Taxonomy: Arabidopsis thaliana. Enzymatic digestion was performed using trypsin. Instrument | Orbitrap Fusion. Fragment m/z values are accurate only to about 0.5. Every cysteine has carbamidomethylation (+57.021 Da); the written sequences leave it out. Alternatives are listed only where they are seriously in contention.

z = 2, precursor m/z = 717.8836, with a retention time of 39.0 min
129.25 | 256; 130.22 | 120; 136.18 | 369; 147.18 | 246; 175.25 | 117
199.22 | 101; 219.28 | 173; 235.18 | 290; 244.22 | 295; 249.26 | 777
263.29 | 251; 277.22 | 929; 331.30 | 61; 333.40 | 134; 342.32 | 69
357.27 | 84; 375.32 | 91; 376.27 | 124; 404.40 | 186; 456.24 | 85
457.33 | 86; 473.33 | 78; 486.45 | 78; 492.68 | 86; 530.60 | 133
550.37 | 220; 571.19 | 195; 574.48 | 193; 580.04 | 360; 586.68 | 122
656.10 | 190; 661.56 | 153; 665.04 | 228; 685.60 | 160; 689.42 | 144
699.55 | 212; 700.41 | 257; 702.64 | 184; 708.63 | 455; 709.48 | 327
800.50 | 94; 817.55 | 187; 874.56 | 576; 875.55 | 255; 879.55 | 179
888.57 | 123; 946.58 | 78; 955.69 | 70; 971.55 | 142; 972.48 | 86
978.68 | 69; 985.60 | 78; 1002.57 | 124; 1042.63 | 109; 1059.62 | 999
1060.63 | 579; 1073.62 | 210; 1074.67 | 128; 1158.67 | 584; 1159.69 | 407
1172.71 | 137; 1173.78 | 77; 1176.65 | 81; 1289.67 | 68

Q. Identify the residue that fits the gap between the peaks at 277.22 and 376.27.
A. The match is valine (V): gap 99.05, residue mass 99.07.

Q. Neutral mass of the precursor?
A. 1433.753 Da, the result of (m/z minus 1.00728) times 2.

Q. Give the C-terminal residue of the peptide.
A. K, that is, lysine.

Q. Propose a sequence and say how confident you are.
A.
1) IYVGQGENGIASVK (confident)

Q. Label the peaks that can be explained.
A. 129.25 = y1-18, 136.18 = immonium Y, 147.18 = y1, 249.26 = a2, 277.22 = b2, 333.40 = y3, 376.27 = b3, 404.40 = y4, 530.60 = y11^2+, 574.48 = y6, 580.04 = y12^2+, 661.56 = y13^2+, 708.63 = precursor-18^2+, 800.50 = y8-17, 817.55 = y8, 874.56 = y9, 875.55 = y9 isotope, 985.60 = y10-17, 1002.57 = y10, 1059.62 = y11, 1060.63 = y11 isotope, 1158.67 = y12, 1159.69 = y12 isotope, 1172.71 = b12-17, 1173.78 = b12-17 isotope

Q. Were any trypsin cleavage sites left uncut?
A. Missed cleavages: none.

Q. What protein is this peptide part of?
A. Jacalin-related lectin 20 (JAL20, O80998), residues 328 to 341 (other genes whose proteins hold it: 3).

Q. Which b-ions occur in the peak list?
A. b2 and b3.

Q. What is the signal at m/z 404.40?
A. Assignment for m/z 404.40: y4, i.e. the last 4 residues (ASVK), charge 1+.